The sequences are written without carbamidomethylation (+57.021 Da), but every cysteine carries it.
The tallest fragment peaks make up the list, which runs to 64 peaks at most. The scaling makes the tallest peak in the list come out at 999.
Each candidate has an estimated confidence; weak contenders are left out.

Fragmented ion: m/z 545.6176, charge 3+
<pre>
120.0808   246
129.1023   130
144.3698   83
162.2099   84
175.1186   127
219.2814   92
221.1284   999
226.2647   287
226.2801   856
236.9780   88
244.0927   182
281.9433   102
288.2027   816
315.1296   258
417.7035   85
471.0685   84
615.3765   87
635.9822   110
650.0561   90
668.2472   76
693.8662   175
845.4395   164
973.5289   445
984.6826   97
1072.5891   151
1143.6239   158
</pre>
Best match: TFDQAVKDDIVDLR - very high, 99%
PTMs: none | Calculated monoisotopic mass: 1633.8312 Da | Mass error: -0.1 ppm | Explained intensity: 63% | Bond coverage: 8 of 13 | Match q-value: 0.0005 | Protein match: S1 motif domain-containing protein (CHLRE_07g348500v5, A0A2K3DL30)
Peak assignments: {"y1": 175.1186, "y2": 288.2027, "y5": 615.3765, "y7": 845.4395, "y8": 973.5289, "y9": 1072.5891, "y10": 1143.6239, "y12++": 693.8662, "a2": 221.1284, "int DQ": 244.0927, "int DQA": 315.1296, "immonium F": 120.0808}

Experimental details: The study's record names Synechocystis sp. PCC 6803 and Chlamydomonas reinhardtii. Protein cleavage by trypsin. These are HCD spectra.